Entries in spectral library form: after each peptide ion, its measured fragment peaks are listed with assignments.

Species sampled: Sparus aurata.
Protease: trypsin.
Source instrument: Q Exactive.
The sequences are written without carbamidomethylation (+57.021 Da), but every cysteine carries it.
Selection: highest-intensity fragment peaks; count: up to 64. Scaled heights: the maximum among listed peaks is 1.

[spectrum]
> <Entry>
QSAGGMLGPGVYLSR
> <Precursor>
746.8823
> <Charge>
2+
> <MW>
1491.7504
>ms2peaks
104.053|0.072 <immonium M>
110.071|0.067
115.086|0.092
120.080|0.127
129.102|0.114
130.086|0.050
136.075|0.117 <immonium Y>
141.101|0.052
147.112|0.084
155.117|0.058
170.091|0.071
171.075|0.083
173.127|0.061 <LS-CO internal>
175.118|0.200 <y1>
183.112|0.128 <LS-H2O internal>
188.102|0.080 <a2>
198.086|0.133 <b2-H2O>
198.122|0.052
199.070|0.055 <b2-NH3>
200.138|0.336
201.122|0.088 <LS internal>
215.138|0.055
216.097|0.158 <b2>
226.117|0.180
228.133|0.064
262.149|0.094 <y2>
269.122|0.078 <b3-H2O>
270.107|0.066 <b3-NH3>
287.133|0.080 <b3>
312.153|0.084
326.145|0.054 <b4-H2O>
327.128|0.104 <b4-NH3>
330.164|0.063
356.154|0.077
366.139|0.075
375.233|0.074 <y3>
384.149|0.623 <b5-NH3>
439.190|0.088
514.204|0.073 <b6-H2O>
515.187|0.113 <b6-NH3>
538.295|0.171 <y4>
578.294|0.050
595.795|0.168
644.804|0.094
653.308|0.049
653.812|0.065
671.303|0.048
737.872|0.466 <prec-H2O++>
784.353|0.049
786.476|0.061
791.435|0.463 <y7>
827.870|0.155
848.456|1.000 <y8>
893.391|0.265
920.480|0.086
948.908|0.091
957.417|0.068
961.540|0.447 <y9>
1005.946|0.291
1049.522|0.074
1092.579|0.093 <y10>
1149.600|0.128 <y11>
1206.622|0.264 <y12>
1277.660|0.187 <y13>
Posterior probability: 99%